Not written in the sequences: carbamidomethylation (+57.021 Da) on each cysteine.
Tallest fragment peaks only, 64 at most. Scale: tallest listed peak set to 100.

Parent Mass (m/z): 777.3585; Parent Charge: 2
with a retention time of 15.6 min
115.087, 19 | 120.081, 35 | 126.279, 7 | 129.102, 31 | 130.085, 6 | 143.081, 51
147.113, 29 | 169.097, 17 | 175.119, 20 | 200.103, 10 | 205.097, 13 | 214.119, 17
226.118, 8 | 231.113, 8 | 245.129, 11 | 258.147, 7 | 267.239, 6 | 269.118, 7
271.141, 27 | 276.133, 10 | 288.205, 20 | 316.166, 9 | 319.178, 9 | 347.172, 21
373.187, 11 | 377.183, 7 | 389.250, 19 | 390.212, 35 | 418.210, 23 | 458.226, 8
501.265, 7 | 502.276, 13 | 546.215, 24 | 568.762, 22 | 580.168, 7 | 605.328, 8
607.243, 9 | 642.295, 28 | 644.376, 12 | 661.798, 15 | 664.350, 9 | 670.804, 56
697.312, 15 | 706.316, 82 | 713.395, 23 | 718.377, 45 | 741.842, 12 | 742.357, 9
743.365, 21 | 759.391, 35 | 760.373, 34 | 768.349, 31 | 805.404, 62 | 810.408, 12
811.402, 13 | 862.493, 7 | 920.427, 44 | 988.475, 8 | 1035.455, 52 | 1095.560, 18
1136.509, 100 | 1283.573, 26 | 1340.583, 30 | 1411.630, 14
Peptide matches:
1. AAAGFTDDSP(+15.99)SENKK (0.90)
PTMs: oxidation on P10
Precursor error: +1.2 ppm
Matched intensity: 71%
Bond coverage: 12 of 14
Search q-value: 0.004
Neutral mass: 1552.702 Da
Explained peaks:
1136.509 → y10
706.316 → y13^2+
805.404 → y7
670.804 → y12^2+
1035.455 → y9
143.081 → b2
718.377 → y6
920.427 → y8
120.081 → imm(F)
390.212 → a5
768.349 → p-H2O^2+
129.102 → y1-H2O
1340.583 → y12
147.113 → y1
642.295 → y11^2+
271.141 → b4
1283.573 → y11
418.210 → b5
568.762 → y10^2+
347.172 → int. AAGF
115.087 → a2
389.250 → y3
214.119 → b3
697.312 → y13-H2O^2+
661.798 → y12-H2O^2+
1411.630 → y13
205.097 → int. GF
741.842 → y14^2+
200.103 → int. AAG
276.133 → int. AGF
605.328 → y5
377.183 → int. AGFT
501.265 → y4-NH3
130.085 → y1-NH3

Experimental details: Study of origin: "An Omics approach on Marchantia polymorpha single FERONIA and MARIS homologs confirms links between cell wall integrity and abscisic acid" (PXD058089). Taxonomy: Marchantia polymorpha. Conditions of this sample: run type: fraction series; material: thallus with rhizoids; pooled conditions: Tak-1, Tak-2, Mpfer-1, Mpmri-1; extract: strong cation exchange fractionation; fraction: SCX fraction 5. The protein sample was treated with trypsin for digestion. The instrument was Q Exactive Plus, and the fragmentation method was HCD.